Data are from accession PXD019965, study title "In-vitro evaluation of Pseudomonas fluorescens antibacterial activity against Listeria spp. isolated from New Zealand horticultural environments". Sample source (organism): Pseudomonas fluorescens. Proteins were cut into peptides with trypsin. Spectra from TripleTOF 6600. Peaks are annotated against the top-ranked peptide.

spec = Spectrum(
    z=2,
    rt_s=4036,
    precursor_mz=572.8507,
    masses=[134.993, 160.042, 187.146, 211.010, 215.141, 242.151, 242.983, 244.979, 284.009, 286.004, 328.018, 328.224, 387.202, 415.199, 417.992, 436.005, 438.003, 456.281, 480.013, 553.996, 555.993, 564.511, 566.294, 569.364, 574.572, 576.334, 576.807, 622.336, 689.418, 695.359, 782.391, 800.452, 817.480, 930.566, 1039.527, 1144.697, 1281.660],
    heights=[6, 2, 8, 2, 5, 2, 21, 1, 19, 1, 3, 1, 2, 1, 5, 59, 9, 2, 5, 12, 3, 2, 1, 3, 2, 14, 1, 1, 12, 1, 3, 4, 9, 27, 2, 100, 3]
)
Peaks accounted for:
| m/z | ion |
|---|---|
| 1144.697 | p+ |
| 930.566 | y9+ |
| 576.334 | y6+ |
| 689.418 | y7+ |
| 817.480 | y8+ |
| 187.146 | a2+ |
| 215.141 | b2+ |
| 800.452 | y8-NH3+ |
| 569.364 | b5+ |
| 456.281 | b4+ |
| 328.224 | b3+ |
Assignment: TILQLGTAVTK [90%]
Elemental formula: C51H93N13O16
Monoisotopic mass: 1143.6863 Da
Intensity explained: 52%
Taxon: Pseudomonas fluorescens
Precursor neutral mass: 1143.687 Da
Likely interfering peptide: EFGVELSAVSATGPHGR (3+), giving y7+ 695.359, y8+ 782.391, y11+ 1039.527, y13+ 1281.660